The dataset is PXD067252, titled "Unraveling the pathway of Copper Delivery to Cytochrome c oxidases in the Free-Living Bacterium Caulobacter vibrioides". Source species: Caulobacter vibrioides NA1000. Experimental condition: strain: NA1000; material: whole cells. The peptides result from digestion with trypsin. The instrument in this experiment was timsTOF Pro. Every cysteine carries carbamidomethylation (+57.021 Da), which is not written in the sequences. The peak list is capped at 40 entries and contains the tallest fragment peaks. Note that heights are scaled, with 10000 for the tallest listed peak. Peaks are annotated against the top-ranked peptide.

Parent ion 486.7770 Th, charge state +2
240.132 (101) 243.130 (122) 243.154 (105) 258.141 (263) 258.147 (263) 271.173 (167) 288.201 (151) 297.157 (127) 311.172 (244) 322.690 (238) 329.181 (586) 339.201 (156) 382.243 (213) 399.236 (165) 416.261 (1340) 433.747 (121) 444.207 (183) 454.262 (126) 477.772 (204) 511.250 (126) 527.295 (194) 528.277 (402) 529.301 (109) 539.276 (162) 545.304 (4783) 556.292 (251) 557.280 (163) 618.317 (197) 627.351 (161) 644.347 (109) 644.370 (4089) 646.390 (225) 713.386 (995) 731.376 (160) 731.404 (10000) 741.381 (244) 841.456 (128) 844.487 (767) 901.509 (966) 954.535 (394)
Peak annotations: 288.201 y2 +LR, 416.261 y3 +Q, 545.304 y4 +E, 644.370 y5 +V, 322.690 y5^2+, 731.404 y6 +S, 844.487 y7 +L, 901.509 y8 +G, 329.181 b4, 271.173 y2-17, 399.236 y3-17, 527.295 y4-18, 528.277 y4-17, 627.351 y5-17, 713.386 y6-18, 311.172 b4-18, 477.772 p-18^2+, 444.207 internal SVEQ
Candidate peptides:
1. AGLSVEQLR, 0.99
Molecular formula: C41H73N13O14 | Calculated monoisotopic mass: 971.5400 Da | Error: -0.6 ppm | Intensity explained: 87% | Cleavages seen: 7 of 8 | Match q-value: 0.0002 | Protein: Phosphoenolpyruvate carboxylase (ppc, Q9A871) | Measured neutral mass: 971.539 Da